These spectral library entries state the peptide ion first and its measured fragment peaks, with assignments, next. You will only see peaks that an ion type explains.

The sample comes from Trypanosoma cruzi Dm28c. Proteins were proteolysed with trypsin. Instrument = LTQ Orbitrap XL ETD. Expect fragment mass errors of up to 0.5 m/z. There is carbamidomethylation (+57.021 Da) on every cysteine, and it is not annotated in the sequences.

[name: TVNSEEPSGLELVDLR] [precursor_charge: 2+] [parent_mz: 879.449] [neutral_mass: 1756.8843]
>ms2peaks
288.1/5% (y2) | 403.2/7% (y3) | 404.2/2% (y3+i) | 502.3/4% (y4) | 513.2/4% (b5-H2O)
531.2/2% (b5) | 615.4/8% (y5) | 616.4/2% (y5+i) | 642.2/9% (b6-H2O) | 660.2/7% (b6)
661.3/2% (b6+i) | 744.4/11% (y6) | 745.4/3% (y6+i) | 779.5/8% (y14²⁺) | 844.4/2% (b8)
914.6/7% (y8) | 915.5/2% (y8+i) | 996.5/2% (b10-H2O) | 1001.6/3% (y9) | 1014.5/4% (b10)
1015.6/2% (b10+i) | 1080.5/2% (y10-H2O) | 1098.6/100% (y10) | 1099.6/49% (y10+i) | 1143.5/2% (b11)
1209.6/3% (y11-H2O) | 1227.6/20% (y11) | 1228.5/12% (y11+i) | 1239.6/1% (b12-NH3) | 1256.6/1% (b12)
1337.6/3% (b13-H2O) | 1355.7/5% (b13) | 1356.6/8% (y12) | 1357.6/2% (y12+i) | 1443.7/4% (y13)
1444.8/2% (y13+i) | 1470.7/2% (b14) | 1557.7/4% (y14)
Probability correct: 99%

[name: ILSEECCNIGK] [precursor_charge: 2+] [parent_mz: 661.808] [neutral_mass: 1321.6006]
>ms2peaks
199.2/10% (a2) | 204.1/7% (y2) | 227.2/13% (b2) | 431.3/9% (y4) | 443.2/6% (b4)
548.9/37% (y9²⁺) | 554.3/7% (b5-H2O) | 572.2/7% (b5) | 591.3/21% (y5) | 596.4/12% (y10-H2O²⁺)
605.4/20% (y10²⁺) | 751.3/36% (y6) | 752.3/14% (y6+i) | 880.3/40% (y7) | 881.4/11% (y7+i)
1006.5/8% (b8) | 1009.4/18% (y8) | 1096.4/100% (y9) | 1097.3/39% (y9+i) | 1119.4/12% (b9)
1120.4/9% (b9+i)
Probability correct: 99%

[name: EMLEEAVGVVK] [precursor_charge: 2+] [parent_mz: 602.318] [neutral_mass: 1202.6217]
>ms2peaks
243.1/23% (b2-H2O) | 246.2/19% (y2) | 261.2/14% (b2) | 345.3/13% (y3) | 356.1/26% (b3-H2O)
374.2/9% (b3) | 402.3/87% (y4) | 403.4/13% (y4+i) | 406.9/7% (y8-H2O²⁺) | 472.4/28% (y9²⁺)
485.2/19% (b4-H2O) | 501.4/46% (y5) | 502.4/14% (y5+i) | 503.2/11% (b4) | 572.4/98% (y6)
573.4/21% (y6+i) | 614.3/13% (b5-H2O) | 685.2/40% (b6-H2O) | 686.4/11% (b6-H2O+i) | 701.4/100% (y7)
702.4/29% (y7+i) | 784.3/27% (b7-H2O) | 785.4/11% (b7-H2O+i) | 802.4/7% (b7) | 830.5/71% (y8)
831.6/24% (y8+i) | 841.5/16% (b8-H2O) | 940.4/24% (b9-H2O) | 941.5/9% (b9-H2O+i) | 943.5/37% (y9)
944.5/12% (y9+i) | 958.5/12% (b9) | 1039.5/10% (b10-H2O)
Probability correct: 99%